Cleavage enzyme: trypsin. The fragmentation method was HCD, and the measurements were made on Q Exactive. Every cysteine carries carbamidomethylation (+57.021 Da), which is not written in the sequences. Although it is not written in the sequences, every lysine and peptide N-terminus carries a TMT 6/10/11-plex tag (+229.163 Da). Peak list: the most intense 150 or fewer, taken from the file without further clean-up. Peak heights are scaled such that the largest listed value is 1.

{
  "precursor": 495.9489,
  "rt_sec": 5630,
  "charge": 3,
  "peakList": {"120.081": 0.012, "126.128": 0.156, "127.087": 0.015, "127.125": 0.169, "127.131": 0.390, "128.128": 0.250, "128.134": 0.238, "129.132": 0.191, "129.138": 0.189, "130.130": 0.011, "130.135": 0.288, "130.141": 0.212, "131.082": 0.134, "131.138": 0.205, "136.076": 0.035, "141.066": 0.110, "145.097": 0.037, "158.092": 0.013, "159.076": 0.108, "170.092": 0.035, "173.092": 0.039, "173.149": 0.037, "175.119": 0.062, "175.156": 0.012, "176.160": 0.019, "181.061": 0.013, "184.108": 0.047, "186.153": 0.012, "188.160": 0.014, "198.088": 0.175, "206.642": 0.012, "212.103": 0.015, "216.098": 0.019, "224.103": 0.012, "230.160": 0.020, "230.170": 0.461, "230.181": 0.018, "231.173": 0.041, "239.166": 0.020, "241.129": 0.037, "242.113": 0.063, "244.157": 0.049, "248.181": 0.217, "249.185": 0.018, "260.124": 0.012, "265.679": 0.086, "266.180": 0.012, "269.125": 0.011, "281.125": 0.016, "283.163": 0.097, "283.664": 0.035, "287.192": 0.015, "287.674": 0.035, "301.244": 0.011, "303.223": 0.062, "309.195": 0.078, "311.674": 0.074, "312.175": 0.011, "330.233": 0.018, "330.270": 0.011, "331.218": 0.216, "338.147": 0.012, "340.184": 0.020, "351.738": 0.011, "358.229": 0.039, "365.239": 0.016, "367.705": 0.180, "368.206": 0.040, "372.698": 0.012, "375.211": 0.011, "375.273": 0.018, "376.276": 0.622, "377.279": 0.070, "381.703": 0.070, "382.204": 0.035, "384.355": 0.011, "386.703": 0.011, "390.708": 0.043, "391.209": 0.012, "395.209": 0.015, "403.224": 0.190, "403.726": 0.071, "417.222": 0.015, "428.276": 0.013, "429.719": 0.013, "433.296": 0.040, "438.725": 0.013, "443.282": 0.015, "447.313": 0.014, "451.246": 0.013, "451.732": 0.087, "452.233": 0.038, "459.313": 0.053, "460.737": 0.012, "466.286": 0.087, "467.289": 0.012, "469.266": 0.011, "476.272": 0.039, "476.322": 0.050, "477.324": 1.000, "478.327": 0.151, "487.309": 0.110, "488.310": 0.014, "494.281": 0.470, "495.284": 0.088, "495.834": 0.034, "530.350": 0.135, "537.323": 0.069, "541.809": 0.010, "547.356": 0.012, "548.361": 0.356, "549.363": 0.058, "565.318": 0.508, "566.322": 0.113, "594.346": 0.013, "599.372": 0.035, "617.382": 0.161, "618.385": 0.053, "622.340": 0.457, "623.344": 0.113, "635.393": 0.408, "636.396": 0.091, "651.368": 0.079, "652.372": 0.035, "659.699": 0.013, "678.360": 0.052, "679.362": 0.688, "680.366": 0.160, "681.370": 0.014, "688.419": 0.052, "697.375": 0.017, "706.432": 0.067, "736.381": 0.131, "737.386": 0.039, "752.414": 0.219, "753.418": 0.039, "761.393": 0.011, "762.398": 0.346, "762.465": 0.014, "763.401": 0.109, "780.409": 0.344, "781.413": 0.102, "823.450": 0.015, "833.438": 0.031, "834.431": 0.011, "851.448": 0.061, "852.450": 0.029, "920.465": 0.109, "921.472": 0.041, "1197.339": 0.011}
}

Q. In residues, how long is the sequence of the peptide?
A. Residues: 11.

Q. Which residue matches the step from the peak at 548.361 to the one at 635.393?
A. The gap comes to 87.032. The residue that fits is serine (S), residue mass 87.032.

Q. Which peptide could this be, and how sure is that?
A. TYAGGTASATK (prob. 99%)

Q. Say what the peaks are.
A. 126.128: reporter, 127.125: reporter, 127.131: reporter, 128.128: reporter, 128.134: reporter, 129.132: reporter, 129.138: reporter, 130.130: reporter, 130.135: reporter, 130.141: reporter, 131.082: internal-GT-CO, 131.138: reporter, 136.076: immonium Y, 141.066: internal-GT-H2O, 145.097: internal-TA-CO, 159.076: internal-GT, 173.092: internal-TA, 198.088: internal-GGT-H2O, 216.098: internal-GGT, 230.160: y2-H2O++, 230.170: intact tag, 231.173: intact tag iso1, 239.166: y2++, 242.113: internal-TAS-H2O, 260.124: internal-TAS, 265.679: y3-H2O++, 266.180: y3-H2O++ iso1, 303.223: a1, 309.195: y4-H2O++, 331.218: b1, 376.276: y1, 377.279: y1 iso1, 459.313: y2-H2O, 466.286: a2, 467.289: a2 iso1, 476.272: b2-H2O, 477.324: y2, 478.327: y2 iso1, 494.281: b2, 495.284: b2 iso1, 530.350: y3-H2O, 537.323: a3, 548.361: y3, 549.363: y3 iso1, 565.318: b3, 566.322: b3 iso1, 594.346: a4, 617.382: y4-H2O, 618.385: y4-H2O iso1, 622.340: b4, 623.344: b4 iso1, 635.393: y4, 636.396: y4 iso1, 651.368: a5, 652.372: a5 iso1, 679.362: b5, 680.366: b5 iso1, 681.370: b5 iso2, 688.419: y5-H2O, 706.432: y5, 752.414: a6, 753.418: a6 iso1, 762.398: b6-H2O, 763.401: b6-H2O iso1, 780.409: b6, 781.413: b6 iso1, 823.450: a7, 833.438: b7-H2O, 851.448: b7, 852.450: b7 iso1, 920.465: b8-H2O, 921.472: b8-H2O iso1